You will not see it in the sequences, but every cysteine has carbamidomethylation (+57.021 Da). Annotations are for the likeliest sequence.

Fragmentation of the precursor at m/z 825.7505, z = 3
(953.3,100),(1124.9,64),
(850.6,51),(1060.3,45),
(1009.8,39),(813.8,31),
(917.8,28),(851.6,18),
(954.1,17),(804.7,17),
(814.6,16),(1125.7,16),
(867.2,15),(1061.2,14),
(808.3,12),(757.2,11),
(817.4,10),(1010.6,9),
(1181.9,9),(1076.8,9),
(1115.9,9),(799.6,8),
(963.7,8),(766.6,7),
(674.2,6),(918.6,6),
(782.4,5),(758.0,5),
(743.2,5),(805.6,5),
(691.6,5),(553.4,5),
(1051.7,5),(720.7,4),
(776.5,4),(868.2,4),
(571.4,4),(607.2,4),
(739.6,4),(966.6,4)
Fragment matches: 674.2 = y6, 817.4 = y14^2, 867.2 = y15^2, 917.8 = y16^2, 953.3 = y17^2, 1009.8 = y18^2, 1060.3 = y19^2, 1124.9 = y20^2, 1181.9 = y21^2, 571.4 = b5
Candidates:
1. LNETIATVTDLSDK[Label:13C(6)15N(2)]YEFGEVGR[Label:13C(6)15N(4)] (99%)
Modified residues: a heavy SILAC label on K14 and a heavy SILAC label on R22; Theoretical neutral mass: 2474.2296 Da; Intensity explained: 50%; Cleavages seen: 9 of 21; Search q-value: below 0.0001; From protein: Valine--tRNA ligase (valS, A6QHJ8); Location: 611-632; Residues the ladder does not order: T9-E16, F17-R22

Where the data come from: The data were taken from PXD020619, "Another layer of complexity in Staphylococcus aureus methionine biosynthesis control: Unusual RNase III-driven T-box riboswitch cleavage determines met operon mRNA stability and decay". Species: Staphylococcus aureus subsp. aureus str. Newman. Digestion of the proteins employed trypsin. Peptides were fragmented with CID. MS2 resolution: low (0.5 m/z tolerance).